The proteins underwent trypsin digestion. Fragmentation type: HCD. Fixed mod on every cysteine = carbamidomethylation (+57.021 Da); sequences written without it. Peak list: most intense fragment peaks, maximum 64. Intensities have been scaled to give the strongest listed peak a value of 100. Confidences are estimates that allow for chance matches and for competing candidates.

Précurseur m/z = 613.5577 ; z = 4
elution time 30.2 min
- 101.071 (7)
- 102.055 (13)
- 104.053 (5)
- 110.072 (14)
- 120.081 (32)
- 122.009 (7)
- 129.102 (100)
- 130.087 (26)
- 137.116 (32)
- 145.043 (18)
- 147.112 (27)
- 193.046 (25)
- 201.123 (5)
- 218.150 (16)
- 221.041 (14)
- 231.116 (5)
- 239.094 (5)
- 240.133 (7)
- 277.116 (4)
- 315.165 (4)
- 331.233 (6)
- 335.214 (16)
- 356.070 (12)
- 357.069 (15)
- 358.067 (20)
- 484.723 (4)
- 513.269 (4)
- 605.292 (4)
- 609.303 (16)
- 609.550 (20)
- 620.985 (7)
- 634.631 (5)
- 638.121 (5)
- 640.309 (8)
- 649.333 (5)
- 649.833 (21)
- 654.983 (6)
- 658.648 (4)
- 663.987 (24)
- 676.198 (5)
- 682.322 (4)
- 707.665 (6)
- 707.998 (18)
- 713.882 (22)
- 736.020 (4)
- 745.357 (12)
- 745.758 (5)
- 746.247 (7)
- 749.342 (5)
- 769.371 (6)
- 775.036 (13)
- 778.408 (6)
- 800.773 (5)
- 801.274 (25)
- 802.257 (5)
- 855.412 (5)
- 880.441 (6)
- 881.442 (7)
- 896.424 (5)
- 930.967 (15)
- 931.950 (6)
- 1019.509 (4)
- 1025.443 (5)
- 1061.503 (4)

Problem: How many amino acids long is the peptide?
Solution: Length: 22 residues.

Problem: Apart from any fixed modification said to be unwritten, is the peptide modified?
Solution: None to report.

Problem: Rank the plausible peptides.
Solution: KGEFETGFEKGGQTREHAMLAK
Confidence: near certain
Other possibilities: none

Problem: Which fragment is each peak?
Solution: {"147.112": "y1", "218.150": "y2", "331.233": "y3", "649.833": "y12++", "713.882": "y13++", "778.408": "y14++", "880.441": "y16++", "930.967": "y17++", "620.985": "y17+++", "775.036": "y21+++", "315.165": "b3", "749.342": "b7", "896.424": "b8", "1025.443": "b9", "640.309": "b17+++", "663.987": "b18+++", "707.665": "b19+++", "745.357": "b20+++", "129.102": "y1-H2O", "130.087": "y1-NH3", "201.123": "y2-NH3", "609.303": "p-NH3++++", "101.071": "immonium Q", "102.055": "immonium E", "104.053": "immonium M", "110.072": "immonium H", "120.081": "immonium F", "609.550": "p-NH3++++ iso1"}

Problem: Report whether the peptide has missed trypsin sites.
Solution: Total missed: 3 (after K1, K10 and R15).